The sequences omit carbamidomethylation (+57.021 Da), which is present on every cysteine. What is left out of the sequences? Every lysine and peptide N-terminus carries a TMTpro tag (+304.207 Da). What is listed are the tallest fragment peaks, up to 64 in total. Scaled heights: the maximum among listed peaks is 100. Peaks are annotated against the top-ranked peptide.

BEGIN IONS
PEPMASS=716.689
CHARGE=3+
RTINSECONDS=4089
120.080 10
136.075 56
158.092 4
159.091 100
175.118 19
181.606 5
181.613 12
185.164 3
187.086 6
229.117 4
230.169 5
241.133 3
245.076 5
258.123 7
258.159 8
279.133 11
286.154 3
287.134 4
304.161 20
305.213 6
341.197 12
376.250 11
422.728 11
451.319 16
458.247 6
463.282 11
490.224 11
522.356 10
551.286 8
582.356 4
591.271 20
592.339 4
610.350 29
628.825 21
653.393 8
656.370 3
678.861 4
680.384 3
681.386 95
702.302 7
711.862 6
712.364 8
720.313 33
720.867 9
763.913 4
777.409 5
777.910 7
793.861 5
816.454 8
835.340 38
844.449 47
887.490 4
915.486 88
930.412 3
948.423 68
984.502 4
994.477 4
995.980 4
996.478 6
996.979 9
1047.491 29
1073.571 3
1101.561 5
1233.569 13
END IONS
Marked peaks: y1 +R = 175.118, y2 +E = 304.161, y4 +GE = 490.224, y5 +T = 591.271, y6 +E = 720.313, y7 +D = 835.340, y8 +L = 948.423, y9 +V = 1047.491, y10 +W = 1233.569, b1 +A = 376.250, b2 +S = 463.282, b3 +F = 610.350, b4 +A = 681.386, b5 +Y = 844.449, b6 +A = 915.486, b7 +W = 1101.561, y1-NH3 = 158.092, y2-H2O = 286.154, y2-NH3 = 287.134, y6-H2O = 702.302, y8-H2O = 930.412, b3-H2O = 592.339, a3 = 582.356, a4 = 653.393, a5 = 816.454, a6 = 887.490, a7 = 1073.571, internal-LD = 229.117, internal-DE = 245.076, internal-AW = 258.123, imm F = 120.080, imm Y = 136.075, imm W = 159.091, cleaved tag = 305.213
Rank 1: ASFAYAWVLDETGEER (almost certain, 99%)
Elemental formula: C91[13C]7H143N21[15N]2O31
Explained intensity: 78%
Backbone bonds with an ion: 14 of 15
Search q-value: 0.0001
Protein match: HBS1-like protein (HBS1L, Q9Y450)
Protein positions: 305-320
Species: Homo sapiens
Observed mass: 2147.045 Da

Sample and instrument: Species sampled: Homo sapiens. The digesting enzyme was trypsin. The instrument was Orbitrap Eclipse, and the fragmentation method was HCD.